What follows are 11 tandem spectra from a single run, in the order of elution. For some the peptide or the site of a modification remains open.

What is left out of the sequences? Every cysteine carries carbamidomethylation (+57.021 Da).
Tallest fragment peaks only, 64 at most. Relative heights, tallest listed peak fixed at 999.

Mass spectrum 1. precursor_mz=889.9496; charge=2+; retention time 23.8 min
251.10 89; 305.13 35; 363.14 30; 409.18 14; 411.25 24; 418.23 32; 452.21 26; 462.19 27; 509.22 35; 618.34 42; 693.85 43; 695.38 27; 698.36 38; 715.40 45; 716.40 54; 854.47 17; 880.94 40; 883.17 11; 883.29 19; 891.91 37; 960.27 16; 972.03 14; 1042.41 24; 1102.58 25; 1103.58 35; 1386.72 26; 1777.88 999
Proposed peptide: none found

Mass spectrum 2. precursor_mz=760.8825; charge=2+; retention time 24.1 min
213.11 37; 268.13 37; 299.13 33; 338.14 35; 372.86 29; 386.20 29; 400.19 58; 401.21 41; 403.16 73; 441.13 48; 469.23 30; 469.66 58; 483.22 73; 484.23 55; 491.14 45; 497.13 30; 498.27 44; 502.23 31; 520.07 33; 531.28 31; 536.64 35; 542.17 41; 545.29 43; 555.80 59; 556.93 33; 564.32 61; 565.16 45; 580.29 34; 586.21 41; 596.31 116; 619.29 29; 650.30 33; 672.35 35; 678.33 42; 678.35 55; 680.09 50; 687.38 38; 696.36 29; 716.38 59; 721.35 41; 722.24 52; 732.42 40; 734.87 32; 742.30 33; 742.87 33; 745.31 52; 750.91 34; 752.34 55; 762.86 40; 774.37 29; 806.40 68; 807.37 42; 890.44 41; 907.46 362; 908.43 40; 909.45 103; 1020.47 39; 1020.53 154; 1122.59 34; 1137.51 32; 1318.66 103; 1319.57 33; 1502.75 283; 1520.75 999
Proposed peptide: unassigned

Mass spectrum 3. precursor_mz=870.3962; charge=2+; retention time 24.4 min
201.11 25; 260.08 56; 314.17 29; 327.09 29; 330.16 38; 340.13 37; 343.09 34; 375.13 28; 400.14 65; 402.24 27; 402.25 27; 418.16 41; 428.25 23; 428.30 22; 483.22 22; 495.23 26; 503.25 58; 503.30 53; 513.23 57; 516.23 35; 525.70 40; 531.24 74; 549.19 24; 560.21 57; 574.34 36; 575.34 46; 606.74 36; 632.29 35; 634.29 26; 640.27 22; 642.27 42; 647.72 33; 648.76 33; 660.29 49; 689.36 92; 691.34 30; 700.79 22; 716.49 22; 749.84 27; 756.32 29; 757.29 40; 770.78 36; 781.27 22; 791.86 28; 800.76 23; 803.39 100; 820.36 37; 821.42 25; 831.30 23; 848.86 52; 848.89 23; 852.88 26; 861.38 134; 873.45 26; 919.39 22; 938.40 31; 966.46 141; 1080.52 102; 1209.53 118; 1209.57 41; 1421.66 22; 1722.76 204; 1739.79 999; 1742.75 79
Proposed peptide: unknown

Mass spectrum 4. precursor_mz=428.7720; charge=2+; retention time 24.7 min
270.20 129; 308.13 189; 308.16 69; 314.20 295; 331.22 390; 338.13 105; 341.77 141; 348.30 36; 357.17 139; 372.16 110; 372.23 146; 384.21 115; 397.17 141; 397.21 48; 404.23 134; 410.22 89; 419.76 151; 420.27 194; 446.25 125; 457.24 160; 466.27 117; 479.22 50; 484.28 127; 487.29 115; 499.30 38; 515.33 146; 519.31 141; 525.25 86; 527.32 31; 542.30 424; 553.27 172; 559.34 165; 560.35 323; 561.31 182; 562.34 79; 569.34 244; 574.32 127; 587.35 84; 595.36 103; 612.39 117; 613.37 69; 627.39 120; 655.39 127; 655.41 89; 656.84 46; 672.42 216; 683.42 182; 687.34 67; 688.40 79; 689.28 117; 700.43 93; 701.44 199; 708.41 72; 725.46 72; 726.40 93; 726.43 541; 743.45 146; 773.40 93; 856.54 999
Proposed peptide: LAILDRR
Reliability: 0.90
Share of listed intensity explained: 43%
Cleavages seen: 5 of 6
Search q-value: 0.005
Explained peaks: 856.54 (parent), 726.43 (y6-NH3), 542.30 (y4-NH3), 331.22 (y2), 314.20 (y2-NH3), 672.42 (y5), 420.27 (parent-NH3^2+), 559.34 (y4), 419.76 (parent-H2O^2+), 372.23 (y6^2+), 743.45 (y6), 655.39 (y5-NH3), 446.25 (y3)

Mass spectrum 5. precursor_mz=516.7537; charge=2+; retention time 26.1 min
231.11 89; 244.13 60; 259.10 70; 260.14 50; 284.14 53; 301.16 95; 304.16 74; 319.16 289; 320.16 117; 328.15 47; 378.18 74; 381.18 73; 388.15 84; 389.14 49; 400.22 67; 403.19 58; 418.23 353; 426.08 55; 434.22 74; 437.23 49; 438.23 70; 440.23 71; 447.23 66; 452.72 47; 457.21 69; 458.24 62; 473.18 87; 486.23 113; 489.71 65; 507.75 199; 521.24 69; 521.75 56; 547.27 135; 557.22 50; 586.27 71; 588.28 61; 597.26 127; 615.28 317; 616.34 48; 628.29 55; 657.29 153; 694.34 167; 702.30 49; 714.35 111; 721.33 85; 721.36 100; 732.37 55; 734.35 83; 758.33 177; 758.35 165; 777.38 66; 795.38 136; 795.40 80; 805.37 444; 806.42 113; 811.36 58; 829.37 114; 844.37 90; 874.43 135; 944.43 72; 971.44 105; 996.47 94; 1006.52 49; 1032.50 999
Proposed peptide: no reliable match

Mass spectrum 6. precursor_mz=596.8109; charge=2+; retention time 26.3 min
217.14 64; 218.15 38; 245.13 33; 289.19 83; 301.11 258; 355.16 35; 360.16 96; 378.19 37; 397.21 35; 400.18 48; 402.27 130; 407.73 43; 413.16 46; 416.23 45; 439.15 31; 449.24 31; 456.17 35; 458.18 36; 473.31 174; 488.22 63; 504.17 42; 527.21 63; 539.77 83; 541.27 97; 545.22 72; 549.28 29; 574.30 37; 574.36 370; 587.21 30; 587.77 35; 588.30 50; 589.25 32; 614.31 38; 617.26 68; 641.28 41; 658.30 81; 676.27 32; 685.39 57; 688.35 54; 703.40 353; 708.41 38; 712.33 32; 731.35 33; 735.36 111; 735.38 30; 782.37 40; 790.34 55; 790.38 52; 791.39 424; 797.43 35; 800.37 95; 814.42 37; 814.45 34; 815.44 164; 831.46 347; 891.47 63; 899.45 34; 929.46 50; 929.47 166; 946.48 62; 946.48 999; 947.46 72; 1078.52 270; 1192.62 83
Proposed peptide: no peptide assigned
Seems to contain ions of: LMDQETALAAK [z=2] - 245.13 (b2), 289.19 (y3), 360.16 (b3), 402.27 (y4), 473.31 (y5), 488.22 (b4), 574.36 (y6), 617.26 (b5), 703.40 (y7), 831.46 (y8), 946.48 (y9)

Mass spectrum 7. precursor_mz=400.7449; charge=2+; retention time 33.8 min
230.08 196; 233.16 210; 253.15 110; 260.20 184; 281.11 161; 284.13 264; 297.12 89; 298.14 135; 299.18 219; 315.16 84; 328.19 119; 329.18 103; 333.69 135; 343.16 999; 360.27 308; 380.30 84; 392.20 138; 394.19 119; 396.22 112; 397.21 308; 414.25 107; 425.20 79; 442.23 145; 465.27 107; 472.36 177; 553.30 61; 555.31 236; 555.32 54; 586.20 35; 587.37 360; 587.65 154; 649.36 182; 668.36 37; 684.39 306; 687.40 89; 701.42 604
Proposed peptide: unknown

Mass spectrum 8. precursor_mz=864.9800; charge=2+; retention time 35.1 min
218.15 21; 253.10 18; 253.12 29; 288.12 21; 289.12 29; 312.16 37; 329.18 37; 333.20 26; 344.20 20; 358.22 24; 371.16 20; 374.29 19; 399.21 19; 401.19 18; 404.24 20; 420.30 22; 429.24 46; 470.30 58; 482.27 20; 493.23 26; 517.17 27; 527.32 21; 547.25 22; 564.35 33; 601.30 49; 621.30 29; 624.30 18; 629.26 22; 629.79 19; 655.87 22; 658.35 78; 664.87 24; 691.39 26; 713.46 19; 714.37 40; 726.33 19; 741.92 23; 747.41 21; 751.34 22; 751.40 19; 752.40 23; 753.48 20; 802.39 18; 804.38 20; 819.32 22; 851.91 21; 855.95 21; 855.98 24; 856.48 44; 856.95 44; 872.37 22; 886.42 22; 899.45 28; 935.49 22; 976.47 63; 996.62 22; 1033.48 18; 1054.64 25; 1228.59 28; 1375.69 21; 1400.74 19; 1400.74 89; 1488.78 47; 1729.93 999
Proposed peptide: TLALAGIAGGRGM[Oxidation]IAQGR
Reliability: 0.30
Also possible: anything else (0.70)
Explained peaks: 470.30 (b5), 856.48 (parent-NH3^2+), 855.98 (parent-H2O^2+), 527.32 (b6)

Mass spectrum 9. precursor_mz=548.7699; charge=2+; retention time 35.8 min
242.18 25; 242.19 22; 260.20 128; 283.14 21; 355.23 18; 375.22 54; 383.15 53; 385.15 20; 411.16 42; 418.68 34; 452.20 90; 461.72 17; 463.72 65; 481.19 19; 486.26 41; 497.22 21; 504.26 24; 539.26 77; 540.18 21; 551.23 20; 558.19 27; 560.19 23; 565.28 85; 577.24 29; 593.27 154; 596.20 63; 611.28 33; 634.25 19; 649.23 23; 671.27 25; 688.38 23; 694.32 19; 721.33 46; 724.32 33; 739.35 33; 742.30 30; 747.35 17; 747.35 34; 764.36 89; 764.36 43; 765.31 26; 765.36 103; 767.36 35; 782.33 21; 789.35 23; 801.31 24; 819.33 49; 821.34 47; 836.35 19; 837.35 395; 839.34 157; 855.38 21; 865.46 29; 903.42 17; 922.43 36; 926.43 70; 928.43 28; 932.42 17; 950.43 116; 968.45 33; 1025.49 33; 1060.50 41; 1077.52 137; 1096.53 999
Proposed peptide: not identified

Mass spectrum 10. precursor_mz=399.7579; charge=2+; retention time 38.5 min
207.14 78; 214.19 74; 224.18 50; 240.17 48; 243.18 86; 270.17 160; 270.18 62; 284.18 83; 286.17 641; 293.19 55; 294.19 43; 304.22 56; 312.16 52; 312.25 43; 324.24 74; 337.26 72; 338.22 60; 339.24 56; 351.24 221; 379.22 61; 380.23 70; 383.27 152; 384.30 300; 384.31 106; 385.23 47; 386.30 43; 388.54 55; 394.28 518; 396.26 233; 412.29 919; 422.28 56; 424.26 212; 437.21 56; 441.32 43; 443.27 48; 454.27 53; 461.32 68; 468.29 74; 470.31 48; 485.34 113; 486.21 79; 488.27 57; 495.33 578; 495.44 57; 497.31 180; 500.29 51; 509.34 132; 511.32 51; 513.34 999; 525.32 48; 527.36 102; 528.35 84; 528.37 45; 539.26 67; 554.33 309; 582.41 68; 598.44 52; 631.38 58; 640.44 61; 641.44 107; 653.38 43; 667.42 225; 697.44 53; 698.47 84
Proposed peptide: TGIKLPGL
Reliability: 0.55
Also possible: anything else (0.45)
Explained peaks: 513.34 (b5), 412.29 (GIKL internal), 286.17 (y3), 495.33 (b5-H2O), 396.26 (KLPG internal), 667.42 (b7), 527.36 (y5), 640.44 (y6), 339.24 (KLP internal)

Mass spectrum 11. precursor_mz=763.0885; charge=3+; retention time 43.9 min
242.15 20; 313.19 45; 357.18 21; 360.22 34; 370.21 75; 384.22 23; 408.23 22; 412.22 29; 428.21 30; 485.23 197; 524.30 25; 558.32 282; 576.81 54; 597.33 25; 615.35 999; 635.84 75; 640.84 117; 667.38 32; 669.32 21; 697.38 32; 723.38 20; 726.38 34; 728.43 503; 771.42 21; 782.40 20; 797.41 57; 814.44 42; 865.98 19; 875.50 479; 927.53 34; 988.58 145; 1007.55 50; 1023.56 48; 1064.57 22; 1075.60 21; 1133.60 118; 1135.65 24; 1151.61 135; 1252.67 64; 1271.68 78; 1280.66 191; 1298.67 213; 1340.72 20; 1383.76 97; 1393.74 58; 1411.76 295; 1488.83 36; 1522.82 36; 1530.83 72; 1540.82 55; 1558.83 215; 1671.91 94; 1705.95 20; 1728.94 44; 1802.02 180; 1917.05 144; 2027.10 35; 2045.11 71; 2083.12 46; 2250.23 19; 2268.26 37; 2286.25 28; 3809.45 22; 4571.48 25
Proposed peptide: AGLQDPSKPIGSFLFLGPTGVGK as its M+1 isotope
Reliability: 0.90
Share of listed intensity explained: 87%
Cleavages seen: 15 of 22
Explained peaks: 615.35 (y7), 728.43 (y8), 875.50 (y9), 1411.76 (b14), 558.32 (y6), 1558.83 (b15), 1298.67 (b13), 485.23 (b5), 1280.66 (b13-H2O), 1802.02 (y18), 988.58 (y10), 1917.05 (y19), 1151.61 (b12), 1133.60 (b12-H2O), 640.84 (b13-H2O^2+), 1383.76 (a14), 1671.91 (b16), 370.21 (b4), 1530.83 (a15), 2045.11 (y20), 1393.74 (b14-H2O), 797.41 (b8), 1540.82 (b15-H2O), 1007.55 (b10), 2083.12 (b21), 313.19 (PSK internal), 1728.94 (b17), 2027.10 (y20-H2O), 360.22 (y4), 697.38 (b14-H2O^2+), 428.21 (DPSK internal), 412.22 (PTGVG internal), 2286.25 (parent), 597.33 (y7-H2O), 1135.65 (y11), 408.23 (FLF internal), 1064.57 (b11), 669.32 (b7), 357.18 (LQD internal), 242.15 (b3)

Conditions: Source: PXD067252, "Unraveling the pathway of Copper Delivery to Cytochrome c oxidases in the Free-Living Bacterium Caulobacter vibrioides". Sample origin: Caulobacter vibrioides NA1000. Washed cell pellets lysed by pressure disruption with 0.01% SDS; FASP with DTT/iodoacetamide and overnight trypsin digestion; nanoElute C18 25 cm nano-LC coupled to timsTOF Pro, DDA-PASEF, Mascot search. Proteins were cut into peptides with trypsin. Instrument for these spectra: timsTOF Pro.